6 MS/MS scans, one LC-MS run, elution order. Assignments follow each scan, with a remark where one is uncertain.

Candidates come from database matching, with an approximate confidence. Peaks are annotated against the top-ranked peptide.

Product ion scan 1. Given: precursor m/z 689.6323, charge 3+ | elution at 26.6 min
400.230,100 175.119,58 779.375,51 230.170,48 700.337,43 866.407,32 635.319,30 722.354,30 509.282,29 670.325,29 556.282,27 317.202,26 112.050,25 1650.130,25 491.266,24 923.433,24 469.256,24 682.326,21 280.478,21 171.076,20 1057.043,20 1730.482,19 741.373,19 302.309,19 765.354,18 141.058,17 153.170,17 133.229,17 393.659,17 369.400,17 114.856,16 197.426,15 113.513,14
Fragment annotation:
  175.12 y1
  230.17 intact tag
  317.20 b1
  400.23 y4
  469.26 y5-H3PO4
  491.27 b3
  556.28 y6-H3PO4
  635.32 b5
  700.34 y8-H3PO4
  722.35 b6
  779.38 b7
  866.41 b8
  923.43 b9
Peptide candidates:
1) [+229.1629]-SSSSGSGSGSTSAGSSS[+79.9663]PGAR (very likely)
Calculated mass: 2065.8752 Da; Precursor neutral mass: 2065.875 Da

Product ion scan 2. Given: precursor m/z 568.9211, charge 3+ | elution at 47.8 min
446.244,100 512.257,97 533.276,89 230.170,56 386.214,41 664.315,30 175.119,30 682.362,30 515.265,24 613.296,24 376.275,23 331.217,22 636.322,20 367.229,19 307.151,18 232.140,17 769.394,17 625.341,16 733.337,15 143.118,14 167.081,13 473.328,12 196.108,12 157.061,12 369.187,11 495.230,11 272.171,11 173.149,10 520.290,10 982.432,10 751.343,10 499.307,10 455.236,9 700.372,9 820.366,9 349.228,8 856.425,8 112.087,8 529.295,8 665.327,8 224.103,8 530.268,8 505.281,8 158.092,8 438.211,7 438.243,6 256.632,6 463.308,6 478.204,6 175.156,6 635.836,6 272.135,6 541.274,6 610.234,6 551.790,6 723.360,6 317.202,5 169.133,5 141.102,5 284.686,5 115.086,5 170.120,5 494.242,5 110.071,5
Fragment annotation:
  112.09 immonium R-NH3
  158.09 y1-NH3
  175.12 y1
  230.17 intact tag
  256.63 y5-H2O++
  272.14 y2-NH3
  331.22 b1
  369.19 y3-NH3
  386.21 y3
  446.24 b2
  455.24 y4-H2O
  505.28 a3
  512.26 y5-H2O
  515.27 b3-H2O
  530.27 y5
  533.28 b3
  625.34 y6-H2O
  636.32 a4
  664.32 b4
  682.36 y7-H2O
  700.37 y7
  733.34 b5-H3PO4
  769.39 y8-H2O
  820.37 b6-H3PO4
  856.43 y9-H2O
Peptide candidates:
1) [+229.1629]-TN[+0.9840]SMS[+79.9663]SSGLGSPNR (likely)
Precursor neutral mass: 1703.741 Da

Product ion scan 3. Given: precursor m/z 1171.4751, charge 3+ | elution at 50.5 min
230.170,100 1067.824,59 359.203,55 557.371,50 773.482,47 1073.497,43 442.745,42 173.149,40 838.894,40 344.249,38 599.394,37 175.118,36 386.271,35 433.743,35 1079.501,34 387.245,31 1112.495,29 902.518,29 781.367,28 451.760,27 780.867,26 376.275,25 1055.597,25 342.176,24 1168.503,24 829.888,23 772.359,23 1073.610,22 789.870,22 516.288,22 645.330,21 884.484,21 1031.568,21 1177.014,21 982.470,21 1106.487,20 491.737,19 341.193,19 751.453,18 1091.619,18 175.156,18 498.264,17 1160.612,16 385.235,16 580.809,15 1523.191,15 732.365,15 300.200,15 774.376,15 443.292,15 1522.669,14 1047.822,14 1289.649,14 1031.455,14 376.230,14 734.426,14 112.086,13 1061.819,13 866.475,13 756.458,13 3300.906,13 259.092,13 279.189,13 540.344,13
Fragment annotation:
  112.09 immonium R-NH3
  175.12 y1
  230.17 intact tag
  259.09 internal EE
  300.20 b3++
  341.19 y3-H2O
  342.18 y3-NH3
  359.20 y3
  385.24 b5-H3PO4++
  386.27 b1
  387.25 y5++
  442.75 b6-H3PO4++
  443.29 b2
  491.74 b6++
  516.29 y7++
  580.81 y8++
  599.39 b3
  645.33 y9++
  756.46 y5-NH3
  773.48 y5
  774.38 y11++
  829.89 y12-H2O++
  838.89 y12++
  884.48 b6-H3PO4
  902.52 y6
  982.47 b6
  1031.57 y7
  1160.61 y8
  1289.65 y9
Peptide candidates:
1) [+229.1629]-RGRS[+79.9663]TDEY[+79.9663]S[+79.9663]EADEEEEEEEGK[+229.1629]PSR (toss-up)
2) [+229.1629]-RGRST[+79.9663]DEY[+79.9663]S[+79.9663]EADEEEEEEEGK[+229.1629]PSR (long shot)
Precursor neutral mass: 3511.403 Da

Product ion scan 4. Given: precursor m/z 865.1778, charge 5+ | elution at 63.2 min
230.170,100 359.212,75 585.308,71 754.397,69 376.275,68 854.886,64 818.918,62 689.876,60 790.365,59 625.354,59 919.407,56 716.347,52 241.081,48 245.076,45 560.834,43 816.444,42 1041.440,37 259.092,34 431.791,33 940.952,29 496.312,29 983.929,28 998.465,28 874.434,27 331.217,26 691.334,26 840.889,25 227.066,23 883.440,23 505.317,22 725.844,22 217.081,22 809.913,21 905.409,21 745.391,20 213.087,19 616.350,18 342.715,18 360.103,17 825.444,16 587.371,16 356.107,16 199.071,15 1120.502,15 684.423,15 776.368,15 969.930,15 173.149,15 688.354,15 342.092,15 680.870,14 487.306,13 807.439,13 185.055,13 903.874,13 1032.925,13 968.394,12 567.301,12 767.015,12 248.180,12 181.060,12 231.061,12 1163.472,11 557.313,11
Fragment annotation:
  217.08 internal ED-CO
  227.07 internal ED-H2O
  230.17 intact tag
  231.06 internal DD
  241.08 internal EE-H2O
  245.08 internal ED
  259.09 internal EE
  342.09 internal DED-H2O
  359.21 b1
  360.10 internal DED
  376.28 y1
  431.79 y3++
  487.31 y2-H2O
  496.31 y4++
  505.32 y2
  557.31 a3
  560.83 y5++
  567.30 b3-H2O
  585.31 b3
  616.35 y6-H2O++
  625.35 y6++
  680.87 y7-H2O++
  688.35 a4
  689.88 y7++
  716.35 b4
  745.39 y8-H2O++
  754.40 y8++
  809.91 y9-H2O++
  818.92 y9++
  874.43 y10-H2O++
  883.44 y10++
  940.95 y11++
  998.47 y12++
  1120.50 y14++
Peptide candidates:
1) [+229.1629]-EPEMP[+15.9949]GPREES[+79.9663]EEEEDEDDEEEEEEEK[+229.1629]EK[+229.1629] isolated at M+2 (very likely)
2) [+229.1629]-EPEM[+15.9949]PGPREES[+79.9663]EEEEDEDDEEEEEEEK[+229.1629]EK[+229.1629] isolated at M+2 (long shot)
3) [+229.1629]-EPEMPGP[+15.9949]REES[+79.9663]EEEEDEDDEEEEEEEK[+229.1629]EK[+229.1629] isolated at M+2 (long shot)
Calculated mass: 4318.8088 Da; Precursor neutral mass: 4320.853 Da (M+2 peak)

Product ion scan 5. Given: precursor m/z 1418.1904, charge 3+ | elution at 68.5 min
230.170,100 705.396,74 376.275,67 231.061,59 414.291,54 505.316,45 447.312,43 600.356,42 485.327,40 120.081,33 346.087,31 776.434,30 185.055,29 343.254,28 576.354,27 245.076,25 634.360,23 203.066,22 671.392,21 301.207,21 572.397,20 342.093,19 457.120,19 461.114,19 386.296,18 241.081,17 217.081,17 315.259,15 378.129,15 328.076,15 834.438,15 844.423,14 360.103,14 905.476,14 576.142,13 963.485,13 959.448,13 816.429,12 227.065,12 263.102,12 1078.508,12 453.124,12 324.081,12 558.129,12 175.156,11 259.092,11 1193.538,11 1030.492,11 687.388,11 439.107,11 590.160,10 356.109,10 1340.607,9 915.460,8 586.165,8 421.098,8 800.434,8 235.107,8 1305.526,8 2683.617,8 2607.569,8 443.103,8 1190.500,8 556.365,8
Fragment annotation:
  120.08 immonium F
  230.17 intact tag
  315.26 a1
  342.09 internal DED-H2O
  343.25 b1
  346.09 internal DDD
  360.10 internal DED
  378.13 internal DDF
  386.30 a2
  414.29 b2
  447.31 y2
  461.11 internal DDDD
  485.33 b3
  576.35 y3
  600.36 b4
  687.39 y4-H2O
  705.40 y4
  776.43 y5
  816.43 a6
  844.42 b6
  905.48 y6
  959.45 b7
Peptide candidates:
1) [+229.1629]-LAADEDDDDDDEEDDDEDDDDDDFDDEEAEEK[+229.1629]A (very likely)
Calculated mass: 4251.5580 Da; Precursor neutral mass: 4251.549 Da

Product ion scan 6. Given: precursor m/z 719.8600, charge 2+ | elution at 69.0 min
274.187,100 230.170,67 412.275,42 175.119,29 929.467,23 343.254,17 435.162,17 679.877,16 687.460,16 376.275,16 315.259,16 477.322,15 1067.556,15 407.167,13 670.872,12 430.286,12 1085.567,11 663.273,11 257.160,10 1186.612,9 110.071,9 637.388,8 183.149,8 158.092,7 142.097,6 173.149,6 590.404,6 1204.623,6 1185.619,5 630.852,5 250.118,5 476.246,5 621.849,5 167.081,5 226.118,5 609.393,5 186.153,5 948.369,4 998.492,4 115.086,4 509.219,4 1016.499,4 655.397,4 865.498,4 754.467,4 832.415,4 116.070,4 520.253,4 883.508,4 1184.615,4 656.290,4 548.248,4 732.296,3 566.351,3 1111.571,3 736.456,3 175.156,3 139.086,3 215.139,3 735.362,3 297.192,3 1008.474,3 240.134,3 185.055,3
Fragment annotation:
  158.09 y1-NH3
  175.12 y1
  226.12 internal PGA
  230.17 intact tag
  257.16 y2-NH3
  274.19 y2
  315.26 a1
  343.25 b1
  412.28 b2-H3PO4
  476.25 y4
  566.35 b4-H3PO4
  637.39 b5-H3PO4
  670.87 parent-H3PO4++
  735.36 b5
  736.46 b6-H3PO4
  832.42 y8
  865.50 b7-H3PO4
  929.47 y9
  998.49 y10-H3PO4
  1067.56 b9-H3PO4
Peptide candidates:
1) [+229.1629]-LS[+79.9663]PGAVESDVR (near certain)
Calculated mass: 1437.7068 Da; Precursor neutral mass: 1437.705 Da

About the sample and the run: Material from Homo sapiens was analysed. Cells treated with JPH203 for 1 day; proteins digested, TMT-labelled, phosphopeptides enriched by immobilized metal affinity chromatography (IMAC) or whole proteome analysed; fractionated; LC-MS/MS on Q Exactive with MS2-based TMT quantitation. Sample details: strain: KKU-055; material: biliary tract cancer cells; extract: IMAC phosphopeptide enrichment. Peptides were produced with trypsin as the protease. Instrument used: Q Exactive.